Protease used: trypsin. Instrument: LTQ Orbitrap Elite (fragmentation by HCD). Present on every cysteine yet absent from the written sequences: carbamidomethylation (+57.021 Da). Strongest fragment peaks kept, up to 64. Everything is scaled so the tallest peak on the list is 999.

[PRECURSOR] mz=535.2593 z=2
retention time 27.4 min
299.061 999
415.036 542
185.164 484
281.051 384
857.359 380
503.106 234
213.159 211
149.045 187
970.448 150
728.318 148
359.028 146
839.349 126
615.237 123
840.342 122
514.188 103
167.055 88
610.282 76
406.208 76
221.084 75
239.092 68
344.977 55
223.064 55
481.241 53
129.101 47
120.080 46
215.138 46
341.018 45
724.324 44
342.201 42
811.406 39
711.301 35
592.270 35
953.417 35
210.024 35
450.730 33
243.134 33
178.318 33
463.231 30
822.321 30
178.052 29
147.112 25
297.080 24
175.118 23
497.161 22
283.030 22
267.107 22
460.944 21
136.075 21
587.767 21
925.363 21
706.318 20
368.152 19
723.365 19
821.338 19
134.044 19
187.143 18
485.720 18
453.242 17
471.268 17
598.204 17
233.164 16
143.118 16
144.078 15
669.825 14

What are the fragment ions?
y(1) +D (134.044), y(4) +HEN (514.188), y(5) +T (615.237), y(6) +L (728.318), y(7) +E (857.359), y(8) +L (970.448), y(8) 2+ (485.720), b(2) +VL (213.159), b(3) +E (342.201), y(4)-NH3 (497.161), y(5)-NH3 (598.204), y(6)-NH3 (711.301), y(7)-H2O (839.349), y(7)-NH3 (840.342), y(8)-NH3 (953.417), a(2) (185.164), int ELTH (481.241)

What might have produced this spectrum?
1. VLELTHEND - 99%

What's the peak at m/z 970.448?
At m/z 970.448 the ion is y(8), which denotes the last 8 residues (LELTHEND), charge 1+.

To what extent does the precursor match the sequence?
theoretical_mz=535.2617; error=-4.4 ppm.

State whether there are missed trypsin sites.
No.